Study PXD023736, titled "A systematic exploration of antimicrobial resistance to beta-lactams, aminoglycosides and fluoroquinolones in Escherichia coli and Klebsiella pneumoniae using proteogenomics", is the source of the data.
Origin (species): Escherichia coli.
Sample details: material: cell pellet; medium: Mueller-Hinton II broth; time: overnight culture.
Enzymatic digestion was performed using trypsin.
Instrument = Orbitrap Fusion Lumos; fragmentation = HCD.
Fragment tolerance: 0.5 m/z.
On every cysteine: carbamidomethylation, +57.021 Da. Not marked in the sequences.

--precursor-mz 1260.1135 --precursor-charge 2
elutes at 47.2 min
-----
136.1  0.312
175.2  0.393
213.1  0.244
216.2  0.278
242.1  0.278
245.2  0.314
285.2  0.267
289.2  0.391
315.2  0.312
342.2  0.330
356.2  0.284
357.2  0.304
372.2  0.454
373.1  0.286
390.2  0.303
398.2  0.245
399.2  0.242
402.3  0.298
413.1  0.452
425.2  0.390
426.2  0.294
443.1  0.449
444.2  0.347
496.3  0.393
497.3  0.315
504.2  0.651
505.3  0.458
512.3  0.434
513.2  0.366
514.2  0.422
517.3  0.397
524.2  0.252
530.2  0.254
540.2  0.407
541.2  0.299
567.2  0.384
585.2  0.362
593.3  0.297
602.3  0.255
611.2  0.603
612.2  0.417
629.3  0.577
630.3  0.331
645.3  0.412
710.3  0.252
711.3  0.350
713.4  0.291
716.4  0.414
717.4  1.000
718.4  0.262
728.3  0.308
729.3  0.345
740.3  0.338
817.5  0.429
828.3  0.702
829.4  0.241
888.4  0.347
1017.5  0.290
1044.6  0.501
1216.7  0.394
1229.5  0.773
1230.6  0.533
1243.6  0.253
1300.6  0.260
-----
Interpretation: SSNTASVVVLCTAPDEATAQDLAAK, probability 99%
Mods: only the fixed ones
Molecular formula: C104H175N29O41S
Intensity explained: 33%
Organism: Escherichia coli
Order not shown by the fragments: N3-T4, A5-T12, P14-D15, L22-K25
Ion assignments:
175.2: b2
289.2: y3 or b3
372.2: b4-H2O
390.2: b4
402.3: y4
443.1: b5-H2O
517.3: y5
530.2: b6-H2O
629.3: b7-H2O
645.3: y6
716.4: y7
728.3: b8-H2O
729.3: b8-NH3
817.5: y8
888.4: y9
1017.5: y10
1216.7: y24++
1229.5: y12
1230.6: y12 isotope
1300.6: y13